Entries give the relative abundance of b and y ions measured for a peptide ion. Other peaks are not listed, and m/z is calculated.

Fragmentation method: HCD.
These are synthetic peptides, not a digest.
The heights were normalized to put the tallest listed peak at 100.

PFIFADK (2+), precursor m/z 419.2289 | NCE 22
147.113[13] "y_1"
245.128[54] "b_2"
262.140[8] "y_2"
333.177[11] "y_3"
358.213[16] "b_3"
480.245[35] "y_4"
505.281[4] "b_4"
576.318[3] "b_5"
593.329[100] "y_5"
691.345[11] "b_6"
740.398[80] "y_6"

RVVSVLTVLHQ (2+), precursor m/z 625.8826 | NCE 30
147.076[24] "y_1"
284.135[74] "y_2"
355.245[2] "b_3"
378.242[6] "b_7 2+"
397.219[18] "y_3"
427.777[4] "b_8 2+"
484.319[5] "b_9 2+"
496.288[5] "y_4"
541.346[2] "b_5"
552.848[47] "b_10 2+"
597.336[2] "y_5"
654.430[6] "b_6"
710.420[2] "y_6"
755.477[12] "b_7"
854.546[35] "b_8"
967.630[100] "b_9"
1104.689[6] "b_10"

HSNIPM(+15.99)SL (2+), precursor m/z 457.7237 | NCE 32
110.071[21] "imm. H"
132.102[14] "y_1"
219.134[19] "y_2"
225.098[13] "b_2"
275.143[14] "b_5 2+"
339.141[27] "b_3"
348.660[2] "b_6 2+"
366.169[3] "y_3"
452.225[100] "b_4"
463.222[14] "y_4"
549.278[4] "b_5"
696.313[9] "b_6"
783.345[2] "b_7"

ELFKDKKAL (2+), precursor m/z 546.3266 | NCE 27
132.102[10] "y_1"
203.139[40] "y_2"
243.134[41] "b_2"
331.234[18] "y_3"
351.729[5] "y_6 2+"
390.202[6] "b_3"
425.263[67] "y_7 2+"
445.261[37] "b_7 2+"
459.329[29] "y_4"
480.779[100] "b_8 2+"
481.805[33] "y_8 2+"
574.356[29] "y_5"
633.324[24] "b_5"
702.451[42] "y_6"
761.419[16] "b_6"
849.519[59] "y_7"
889.514[24] "b_7"
960.551[7] "b_8"

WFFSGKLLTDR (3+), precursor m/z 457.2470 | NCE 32
175.119[57] "y_1"
290.146[12] "y_2"
334.155[8] "b_2"
373.232[14] "y_6 2+"
391.194[58] "y_3"
401.743[9] "y_7 2+"
445.259[46] "y_8 2+"
504.278[100] "y_4"
518.793[42] "y_9 2+"
592.327[22] "y_10 2+"
617.362[89] "y_5"
745.457[7] "y_6"
802.478[26] "y_7"
889.510[50] "y_8"
1036.579[4] "y_9"

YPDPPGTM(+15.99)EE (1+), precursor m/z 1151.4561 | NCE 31
261.123[5] "b_2"
376.150[5] "b_3"
424.138[3] "y_3"
473.203[6] "b_4"
525.186[1] "y_4"
570.256[2] "b_5"
627.277[4] "b_6"
679.260[27] "y_6"
728.325[6] "b_7"
776.313[100] "y_7"
875.360[2] "b_8"
891.340[2] "y_8"
988.393[4] "y_9"
1004.403[2] "b_9"

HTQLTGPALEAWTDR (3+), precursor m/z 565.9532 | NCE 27
175.119[10] "y_1"
239.114[1] "b_2"
289.140[5] "y_4 2+"
290.146[8] "y_2"
319.666[2] "b_6 2+"
324.659[2] "y_5 2+"
367.172[3] "b_3"
368.193[26] "b_7 2+"
389.180[2] "y_6 2+"
391.194[31] "y_3"
403.711[27] "b_8 2+"
445.722[4] "y_7 2+"
460.253[20] "b_9 2+"
480.257[10] "b_4"
524.775[12] "b_10 2+"
529.767[8] "y_9 2+"
558.278[3] "y_10 2+"
560.293[5] "b_11 2+"
577.273[70] "y_4"
581.304[10] "b_5"
638.326[48] "b_6"
648.310[88] "y_5"
735.378[1] "b_7"
777.353[75] "y_6"
806.416[100] "b_8"
890.437[24] "y_7"
919.500[24] "b_9"
961.474[12] "y_8"
1048.542[9] "b_10"
1058.526[3] "y_9"
1115.548[3] "y_10"
1119.579[8] "b_11"

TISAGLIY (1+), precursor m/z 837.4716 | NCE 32
182.081[8] "y_1"
215.139[61] "b_2"
295.165[45] "y_2"
302.171[32] "b_3"
373.208[8] "b_4"
430.230[100] "b_5"
543.314[66] "b_6"
623.340[5] "y_6"
656.398[8] "b_7"

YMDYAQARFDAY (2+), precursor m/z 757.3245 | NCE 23
182.081[30] "y_1"
253.118[33] "y_2"
295.111[57] "b_2"
368.145[5] "y_3"
410.138[100] "b_3"
471.227[1] "y_8 2+"
500.221[3] "b_8 2+"
515.214[9] "y_4"
552.759[2] "y_9 2+"
573.201[16] "b_4"
573.755[2] "b_9 2+"
610.273[4] "y_10 2+"
631.269[35] "b_10 2+"
644.238[22] "b_5"
666.788[48] "b_11 2+"
671.315[34] "y_5"
675.793[9] "y_11 2+"
742.352[56] "y_6"
772.297[12] "b_6"
843.334[8] "b_7"
870.410[59] "y_7"
941.448[64] "y_8"
999.435[15] "b_8"
1104.511[33] "y_9"
1146.504[8] "b_9"
1219.538[100] "y_10"
1261.531[18] "b_10"
1332.568[13] "b_11"
1350.578[10] "y_11"

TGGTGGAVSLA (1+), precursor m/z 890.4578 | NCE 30
159.076[13] "b_2"
216.098[13] "b_3"
290.171[19] "y_3"
317.146[16] "b_4"
374.167[13] "b_5"
431.188[16] "b_6"
502.226[100] "b_7"
601.294[68] "b_8"
688.326[26] "b_9"
801.410[13] "b_10"

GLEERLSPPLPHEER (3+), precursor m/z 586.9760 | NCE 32
171.113[6] "b_2"
175.119[7] "y_1"
285.635[12] "y_4 2+"
304.162[8] "y_2"
334.162[51] "y_5 2+"
393.211[8] "b_7 2+"
433.204[7] "y_3"
439.230[3] "y_7 2+"
441.738[41] "b_8 2+"
487.756[16] "y_8 2+"
490.264[32] "b_9 2+"
546.806[3] "b_10 2+"
570.263[16] "y_4"
585.299[3] "b_5"
587.814[6] "y_10 2+"
667.316[100] "y_5"
728.383[3] "b_13 2+"
730.386[3] "y_12 2+"
780.400[9] "y_6"
785.415[32] "b_7"
794.908[11] "y_13 2+"
877.453[16] "y_7"
882.468[1] "b_8"
974.505[4] "y_8"
1092.605[22] "b_10"

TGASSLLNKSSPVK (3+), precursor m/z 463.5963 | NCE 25
147.113[6] "y_1"
159.076[30] "b_2"
230.114[6] "b_3"
343.234[4] "y_3"
380.222[2] "y_7 2+"
430.266[2] "y_4"
436.764[3] "y_8 2+"
493.306[4] "y_9 2+"
517.298[6] "y_5"
536.822[12] "y_10 2+"
580.338[51] "y_11 2+"
615.856[83] "y_12 2+"
644.367[100] "y_13 2+"
759.436[8] "y_7"
872.520[8] "y_8"
985.604[2] "y_9"